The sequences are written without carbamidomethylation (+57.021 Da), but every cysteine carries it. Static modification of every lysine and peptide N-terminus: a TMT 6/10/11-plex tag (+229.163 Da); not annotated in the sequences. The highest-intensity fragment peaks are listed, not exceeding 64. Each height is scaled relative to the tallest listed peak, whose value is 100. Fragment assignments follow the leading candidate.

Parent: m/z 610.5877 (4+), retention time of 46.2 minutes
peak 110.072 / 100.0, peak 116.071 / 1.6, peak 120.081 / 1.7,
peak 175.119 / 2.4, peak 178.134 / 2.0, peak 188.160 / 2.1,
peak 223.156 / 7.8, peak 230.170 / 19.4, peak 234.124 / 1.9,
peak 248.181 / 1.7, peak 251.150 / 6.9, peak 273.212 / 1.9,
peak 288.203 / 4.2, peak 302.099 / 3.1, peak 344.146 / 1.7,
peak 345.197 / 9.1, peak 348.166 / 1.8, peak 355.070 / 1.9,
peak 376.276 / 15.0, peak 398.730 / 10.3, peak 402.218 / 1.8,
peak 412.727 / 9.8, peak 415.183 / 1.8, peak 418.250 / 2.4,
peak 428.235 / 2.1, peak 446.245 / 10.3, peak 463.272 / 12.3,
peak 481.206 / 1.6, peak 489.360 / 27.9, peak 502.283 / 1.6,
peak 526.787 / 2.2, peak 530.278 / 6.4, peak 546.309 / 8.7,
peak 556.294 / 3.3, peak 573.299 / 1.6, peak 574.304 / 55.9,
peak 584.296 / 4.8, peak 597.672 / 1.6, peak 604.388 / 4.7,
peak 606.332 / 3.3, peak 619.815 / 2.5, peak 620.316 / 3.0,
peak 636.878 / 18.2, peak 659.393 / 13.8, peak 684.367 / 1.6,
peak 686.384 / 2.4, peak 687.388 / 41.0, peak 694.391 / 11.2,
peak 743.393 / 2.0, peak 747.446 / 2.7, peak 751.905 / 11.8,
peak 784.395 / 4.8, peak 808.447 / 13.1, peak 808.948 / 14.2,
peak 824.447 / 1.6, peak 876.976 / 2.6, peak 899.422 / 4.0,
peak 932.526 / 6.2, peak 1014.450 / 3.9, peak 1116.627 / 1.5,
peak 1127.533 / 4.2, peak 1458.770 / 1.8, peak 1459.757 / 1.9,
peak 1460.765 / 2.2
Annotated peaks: imm H = 110.07 | int(LH-CO) = 223.16 | intact tag = 230.17 | int(LH) = 251.15 | int(DDA) = 302.10 | int(LDD) = 344.15 | b1+ = 345.20 | y1+ = 376.28 | b5++ = 412.73 | int(LDDA) = 415.18 | a2+ = 418.25 | b2-H2O+ = 428.24 | b2+ = 446.25 | int(HLDD) = 481.21 | y2+ = 489.36 | b7++ = 526.79 | a3+ = 546.31 | b3-H2O+ = 556.29 | b3+ = 574.30 | b8++ = 584.30 | y3+ = 604.39 | prec-NH3++++ = 606.33 | b9++ = 619.82 | b9++ M+1 = 620.32 | y9++ = 636.88 | a4+ = 659.39 | b4+ = 687.39 | y10++ = 694.39 | y11-NH3++ = 743.39 | y4+ = 747.45 | y11++ = 751.91 | y12++ = 808.45 | y12++ M+1 = 808.95 | b5+ = 824.45 | y13++ = 876.98 | y6+ = 932.53
Candidate: DTQLHLDDALRGQE[Methyl]DLK
Confidence: 90%
Mods: methylation on E14; Error: +1.9 ppm; Share of listed intensity explained: 84%; Bond coverage: 14 of 16; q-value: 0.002; Residues the ladder does not order: L10-R11, G12-Q13

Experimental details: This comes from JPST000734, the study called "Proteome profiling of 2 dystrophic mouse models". The sample analysed here came from Mus musculus. Sample conditions: strain: C57BL/6 background; material: tibialis anterior muscle; health: mixed: healthy and Duchenne muscular dystrophy models; time: 16 weeks of age; multiplexed genotypes: wild type, mdx, mdx52 (3 mice each); fraction: IEF fraction 44. The digestion used trypsin. These are HCD spectra acquired on Q Exactive.